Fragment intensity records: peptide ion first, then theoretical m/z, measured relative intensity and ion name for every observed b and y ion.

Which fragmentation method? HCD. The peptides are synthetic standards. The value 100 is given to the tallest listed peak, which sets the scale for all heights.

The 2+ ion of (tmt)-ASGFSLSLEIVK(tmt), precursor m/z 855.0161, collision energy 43
m/z:301.207 intensity:47 ion:b1 / m/z:376.276 intensity:100 ion:y1 / m/z:388.239 intensity:31 ion:b2 / m/z:445.261 intensity:45 ion:b3 / m/z:475.344 intensity:51 ion:y2 /
m/z:588.428 intensity:23 ion:y3 / m/z:592.329 intensity:52 ion:b4 / m/z:679.361 intensity:62 ion:b5 / m/z:717.471 intensity:17 ion:y4 / m/z:792.445 intensity:33 ion:b6 /
m/z:830.555 intensity:7 ion:y5 / m/z:879.477 intensity:52 ion:b7 / m/z:917.587 intensity:15 ion:y6 / m/z:992.561 intensity:21 ion:b8 / m/z:1030.671 intensity:4 ion:y7 /
m/z:1117.703 intensity:4 ion:y8 / m/z:1121.604 intensity:44 ion:b9 / m/z:1234.688 intensity:10 ion:b10 / m/z:1333.756 intensity:4 ion:b11 / m/z:1408.825 intensity:3 ion:y11

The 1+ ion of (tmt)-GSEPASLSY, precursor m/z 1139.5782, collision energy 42
m/z:182.081 intensity:5 ion:y1 / m/z:269.113 intensity:8 ion:y2 / m/z:287.192 intensity:42 ion:b1 / m/z:374.224 intensity:76 ion:b2 / m/z:503.266 intensity:100 ion:b3 /
m/z:600.319 intensity:42 ion:b4 / m/z:671.356 intensity:34 ion:b5 / m/z:758.388 intensity:20 ion:b6 / m/z:871.472 intensity:2 ion:b7

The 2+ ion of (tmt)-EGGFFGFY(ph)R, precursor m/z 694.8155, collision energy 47
m/z:175.119 intensity:100 ion:y1 / m/z:359.213 intensity:27 ion:b1 / m/z:416.234 intensity:8 ion:b2 / m/z:418.149 intensity:15 ion:y2 / m/z:473.256 intensity:41 ion:b3 /
m/z:565.217 intensity:5 ion:y3 / m/z:620.324 intensity:54 ion:b4 / m/z:622.238 intensity:9 ion:y4 / m/z:767.393 intensity:15 ion:b5 / m/z:769.307 intensity:6 ion:y5 /
m/z:824.414 intensity:24 ion:b6 / m/z:1030.418 intensity:8 ion:y8

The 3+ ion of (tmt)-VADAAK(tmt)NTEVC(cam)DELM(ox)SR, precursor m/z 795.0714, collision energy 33
m/z:175.119 intensity:20 ion:y1 / m/z:329.239 intensity:40 ion:b1 / m/z:507.821 intensity:40 ion:b6^2 / m/z:515.303 intensity:100 ion:b3 / m/z:564.843 intensity:20 ion:b7^2 /
m/z:651.313 intensity:40 ion:y5 / m/z:679.888 intensity:60 ion:b9^2 / m/z:729.422 intensity:40 ion:b10^2 / m/z:866.951 intensity:100 ion:b12^2 / m/z:931.472 intensity:40 ion:b13^2 /
m/z:934.956 intensity:40 ion:y14^2

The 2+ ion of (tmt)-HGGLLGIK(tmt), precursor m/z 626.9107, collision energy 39
m/z:367.229 intensity:56 ion:b1 / m/z:376.276 intensity:100 ion:y1 / m/z:424.251 intensity:12 ion:b2 / m/z:481.272 intensity:23 ion:b3 / m/z:489.360 intensity:20 ion:y2 /
m/z:546.381 intensity:68 ion:y3 / m/z:594.356 intensity:45 ion:b4 / m/z:659.465 intensity:35 ion:y4 / m/z:707.440 intensity:25 ion:b5 / m/z:764.462 intensity:25 ion:b6 /
m/z:772.549 intensity:6 ion:y5 / m/z:829.571 intensity:12 ion:y6 / m/z:877.546 intensity:15 ion:b7 / m/z:886.592 intensity:62 ion:y7

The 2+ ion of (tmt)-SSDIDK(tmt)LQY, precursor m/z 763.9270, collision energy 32
m/z:310.140 intensity:2 ion:y2 / m/z:317.202 intensity:15 ion:b1 / m/z:404.234 intensity:6 ion:b2 / m/z:519.261 intensity:74 ion:b3 / m/z:552.819 intensity:38 ion:b6^2 /
m/z:609.361 intensity:56 ion:b7^2 / m/z:632.345 intensity:13 ion:b4 / m/z:673.390 intensity:96 ion:b8^2 / m/z:747.372 intensity:100 ion:b5 / m/z:780.482 intensity:80 ion:y4 /
m/z:895.509 intensity:16 ion:y5 / m/z:1008.593 intensity:37 ion:y6 / m/z:1104.630 intensity:3 ion:b6 / m/z:1123.620 intensity:6 ion:y7 / m/z:1210.652 intensity:15 ion:y8 /
m/z:1217.714 intensity:4 ion:b7

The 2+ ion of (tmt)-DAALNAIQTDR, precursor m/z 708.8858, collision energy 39
m/z:175.119 intensity:100 ion:y1 / m/z:290.146 intensity:6 ion:y2 / m/z:345.197 intensity:54 ion:b1 / m/z:391.194 intensity:8 ion:y3 / m/z:416.234 intensity:33 ion:b2 /
m/z:487.271 intensity:56 ion:b3 / m/z:519.252 intensity:8 ion:y4 / m/z:600.355 intensity:33 ion:b4 / m/z:632.336 intensity:5 ion:y5 / m/z:703.373 intensity:9 ion:y6 /
m/z:714.398 intensity:49 ion:b5 / m/z:785.435 intensity:51 ion:b6 / m/z:817.416 intensity:10 ion:y7 / m/z:898.520 intensity:13 ion:b7 / m/z:930.500 intensity:7 ion:y8 /
m/z:1001.537 intensity:8 ion:y9 / m/z:1026.578 intensity:3 ion:b8 / m/z:1072.575 intensity:22 ion:y10 / m/z:1242.653 intensity:5 ion:b10

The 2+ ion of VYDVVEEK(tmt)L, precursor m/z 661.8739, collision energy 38
m/z:132.102 intensity:3 ion:y1 / m/z:263.139 intensity:26 ion:b2 / m/z:378.166 intensity:100 ion:b3 / m/z:477.234 intensity:11 ion:b4 / m/z:489.360 intensity:30 ion:y2 /
m/z:618.402 intensity:30 ion:y3 / m/z:747.445 intensity:62 ion:y4 / m/z:846.513 intensity:56 ion:y5 / m/z:945.582 intensity:11 ion:y6 / m/z:1060.609 intensity:19 ion:y7

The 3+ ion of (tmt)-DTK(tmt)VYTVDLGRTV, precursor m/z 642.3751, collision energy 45
m/z:118.086 intensity:5 ion:y1 / m/z:219.134 intensity:16 ion:y2 / m/z:345.197 intensity:36 ion:b1 / m/z:375.235 intensity:4 ion:y3 / m/z:402.255 intensity:25 ion:b3^2 /
m/z:432.257 intensity:8 ion:y4 / m/z:451.789 intensity:28 ion:b4^2 / m/z:533.321 intensity:30 ion:b5^2 / m/z:545.341 intensity:100 ion:y5 / m/z:583.845 intensity:26 ion:b6^2 /
m/z:633.379 intensity:7 ion:b7^2 / m/z:660.367 intensity:10 ion:y6 / m/z:690.892 intensity:56 ion:b8^2 / m/z:740.440 intensity:1 ion:y11^2 / m/z:747.434 intensity:7 ion:b9^2 /
m/z:759.436 intensity:5 ion:y7 / m/z:775.945 intensity:3 ion:b10^2 / m/z:790.964 intensity:3 ion:y12^2 / m/z:803.503 intensity:3 ion:b3 / m/z:860.484 intensity:6 ion:y8 /
m/z:902.571 intensity:1 ion:b4 / m/z:1023.547 intensity:10 ion:y9 / m/z:1065.635 intensity:1 ion:b5 / m/z:1122.615 intensity:4 ion:y10 / m/z:1380.777 intensity:2 ion:b8

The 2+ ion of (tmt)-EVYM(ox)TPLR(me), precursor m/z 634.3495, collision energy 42
m/z:189.135 intensity:100 ion:y1 / m/z:302.219 intensity:2 ion:y2 / m/z:359.213 intensity:96 ion:b1 / m/z:399.271 intensity:74 ion:y3 / m/z:458.281 intensity:73 ion:b2 /
m/z:500.319 intensity:11 ion:y4 / m/z:621.345 intensity:51 ion:b3 / m/z:768.380 intensity:7 ion:b4 / m/z:869.428 intensity:5 ion:b5 / m/z:909.486 intensity:1 ion:y7

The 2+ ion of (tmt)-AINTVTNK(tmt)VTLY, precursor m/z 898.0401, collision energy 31
m/z:301.207 intensity:36 ion:b1 / m/z:414.291 intensity:27 ion:b2 / m/z:528.334 intensity:15 ion:b3 / m/z:629.382 intensity:20 ion:b4 / m/z:650.903 intensity:57 ion:b8^2 /
m/z:700.437 intensity:88 ion:b9^2 / m/z:728.450 intensity:27 ion:b5 / m/z:750.961 intensity:100 ion:b10^2 / m/z:807.503 intensity:89 ion:b11^2 / m/z:829.498 intensity:12 ion:b6 /
m/z:852.539 intensity:9 ion:y5 / m/z:943.541 intensity:9 ion:b7 / m/z:966.582 intensity:12 ion:y6 / m/z:1067.630 intensity:27 ion:y7 / m/z:1166.698 intensity:12 ion:y8 /
m/z:1267.746 intensity:11 ion:y9 / m/z:1300.799 intensity:3 ion:b8 / m/z:1381.789 intensity:25 ion:y10 / m/z:1399.867 intensity:1 ion:b9 / m/z:1494.873 intensity:14 ion:y11

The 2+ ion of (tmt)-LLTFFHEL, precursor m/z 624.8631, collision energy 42
m/z:132.102 intensity:4 ion:y1 / m/z:343.254 intensity:38 ion:b1 / m/z:398.203 intensity:12 ion:y3 / m/z:456.338 intensity:42 ion:b2 / m/z:494.795 intensity:2 ion:b6^2 /
m/z:557.386 intensity:100 ion:b3 / m/z:559.316 intensity:2 ion:b7^2 / m/z:704.454 intensity:96 ion:b4 / m/z:851.523 intensity:42 ion:b5